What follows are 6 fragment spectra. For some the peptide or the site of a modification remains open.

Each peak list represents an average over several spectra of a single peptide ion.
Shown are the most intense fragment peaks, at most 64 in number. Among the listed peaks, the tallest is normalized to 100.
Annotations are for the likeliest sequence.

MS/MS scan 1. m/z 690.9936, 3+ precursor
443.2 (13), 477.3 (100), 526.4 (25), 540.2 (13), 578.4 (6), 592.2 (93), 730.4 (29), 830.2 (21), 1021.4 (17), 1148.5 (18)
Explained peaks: 477.3: y4, 592.2: y5, 1148.5: y10, 830.2: y15++, 526.4: b5 or b11++
Shortlist:
* IVEALENPGGAYQHN(deam)GMNR | 80%
* IVEALENPGGAYQHNGMN(deam)R | 5%

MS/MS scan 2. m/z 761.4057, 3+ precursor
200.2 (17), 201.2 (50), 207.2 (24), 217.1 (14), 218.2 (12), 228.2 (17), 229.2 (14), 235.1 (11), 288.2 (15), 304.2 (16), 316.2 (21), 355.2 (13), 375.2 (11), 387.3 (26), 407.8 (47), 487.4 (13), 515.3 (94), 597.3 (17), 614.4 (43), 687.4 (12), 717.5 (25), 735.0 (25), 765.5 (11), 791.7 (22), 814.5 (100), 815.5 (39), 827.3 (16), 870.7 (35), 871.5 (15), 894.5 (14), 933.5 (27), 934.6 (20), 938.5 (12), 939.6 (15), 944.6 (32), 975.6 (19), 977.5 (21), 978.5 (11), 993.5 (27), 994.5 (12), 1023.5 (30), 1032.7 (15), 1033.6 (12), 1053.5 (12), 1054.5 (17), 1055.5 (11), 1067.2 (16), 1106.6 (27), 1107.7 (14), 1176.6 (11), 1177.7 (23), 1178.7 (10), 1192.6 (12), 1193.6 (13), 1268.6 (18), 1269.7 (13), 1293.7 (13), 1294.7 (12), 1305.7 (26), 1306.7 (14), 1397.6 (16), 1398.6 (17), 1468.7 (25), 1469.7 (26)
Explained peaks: 218.2: y2, 717.5: y7, 814.5: y8, 407.8: y8++, 977.5: y9, 1176.6: y11, 870.7: y16++, 316.2: b3, 894.5: b8, 993.5: b9, 1106.6: b10, 1177.7: b11, 1305.7: b12, 1468.7: b13, 735.0: b13++, 200.2: y2-H2O, 201.2: a2, 288.2: a3, 515.3: a5, 765.5: a7, 815.5: y8 isotope, 978.5: y9 isotope, 994.5: b9 isotope, 1107.7: b10 isotope, 1178.7: b11 isotope, 1306.7: b12 isotope, 1469.7: b13 isotope
Shortlist:
* DISVQLHTVIAQYPGAELEAK | 99%

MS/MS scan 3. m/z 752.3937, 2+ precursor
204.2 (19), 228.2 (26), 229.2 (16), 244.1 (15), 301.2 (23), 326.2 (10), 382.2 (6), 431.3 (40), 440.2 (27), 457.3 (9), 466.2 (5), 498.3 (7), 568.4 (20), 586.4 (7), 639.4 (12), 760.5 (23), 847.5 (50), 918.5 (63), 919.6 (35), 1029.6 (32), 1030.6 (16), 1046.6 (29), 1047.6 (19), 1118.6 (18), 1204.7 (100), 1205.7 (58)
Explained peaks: 204.2: y2, 431.3: y4, 760.5: y7, 847.5: y8, 918.5: y9, 1046.6: y10, 1204.7: y12, 586.4: b5, 1029.6: y10-NH3, 440.2: b4-H2O, 568.4: b5-H2O, 639.4: b6-H2O, 919.6: y9 isotope, 1030.6: y10-NH3 isotope, 1047.6: y10 isotope, 1205.7: y12 isotope
Shortlist:
* LWSAQASSEINLGK | 99%

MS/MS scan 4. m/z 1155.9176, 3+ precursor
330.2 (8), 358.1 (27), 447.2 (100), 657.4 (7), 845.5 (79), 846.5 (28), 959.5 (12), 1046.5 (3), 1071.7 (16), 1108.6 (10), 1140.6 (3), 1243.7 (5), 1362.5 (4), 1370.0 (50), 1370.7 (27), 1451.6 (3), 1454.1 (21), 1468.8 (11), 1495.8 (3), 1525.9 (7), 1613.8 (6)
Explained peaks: 845.5: y8, 1071.7: y10, 1243.7: y12, 1468.8: y14, 1525.9: y15, 1370.0: y29++, 1454.1: y31++, 447.2: b4, 657.4: b6, 1140.6: b25++, 358.1: b3-H2O, 846.5: y8 isotope
Shortlist:
* Q(pyro)TYALPAPPDLSGGAGTSSVSGPQGDILPVSNSTLK | 90%

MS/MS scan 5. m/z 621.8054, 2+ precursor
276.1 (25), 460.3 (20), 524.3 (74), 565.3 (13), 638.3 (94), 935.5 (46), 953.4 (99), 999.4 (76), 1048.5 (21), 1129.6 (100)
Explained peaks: 524.3: y4, 638.3: y5, 1129.6: y9, 565.3: y9++, 276.1: y2-H2O, 999.4: y8-NH3
Shortlist:
* ILNYTNTEM(ox)K | 90%

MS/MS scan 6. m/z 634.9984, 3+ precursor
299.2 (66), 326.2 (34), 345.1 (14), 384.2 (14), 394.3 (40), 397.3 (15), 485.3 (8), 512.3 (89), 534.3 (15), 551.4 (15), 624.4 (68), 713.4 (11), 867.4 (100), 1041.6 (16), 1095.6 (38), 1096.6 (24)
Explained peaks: 867.4: y7, 1095.6: y9, 299.2: b3, 624.4: b6, 394.3: b4-H2O, 1096.6: y9 isotope
Shortlist:
* QVAIPDIADLTSEQFQK | 90%

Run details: Taxon: Escherichia coli. How were the ions fragmented? By HCD. The fragment scans are low resolution (about ±0.5 m/z).